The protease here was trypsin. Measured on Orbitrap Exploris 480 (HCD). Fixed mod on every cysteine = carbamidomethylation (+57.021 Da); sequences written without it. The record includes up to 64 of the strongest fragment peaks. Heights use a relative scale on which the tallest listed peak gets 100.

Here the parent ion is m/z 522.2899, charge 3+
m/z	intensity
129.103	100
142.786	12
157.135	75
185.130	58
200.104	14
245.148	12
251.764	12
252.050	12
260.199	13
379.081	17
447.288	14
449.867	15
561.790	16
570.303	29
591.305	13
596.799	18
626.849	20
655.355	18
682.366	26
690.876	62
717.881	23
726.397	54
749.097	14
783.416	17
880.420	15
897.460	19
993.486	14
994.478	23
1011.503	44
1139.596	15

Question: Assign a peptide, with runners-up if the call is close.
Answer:
1) IAAGIKNNSNGHQLK - 99%

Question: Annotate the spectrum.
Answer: 129.103 (y1-H2O); 157.135 (a2); 185.130 (b2); 200.104 (internal AAG); 260.199 (y2); 561.790 (y10-NH3++); 570.303 (y10++); 626.849 (y11++); 655.355 (y12++); 682.366 (y13-NH3++); 690.876 (y13++); 717.881 (y14-NH3++); 726.397 (y14++); 783.416 (y7); 897.460 (y8); 993.486 (y9-H2O); 994.478 (y9-NH3); 1011.503 (y9); 1139.596 (y10)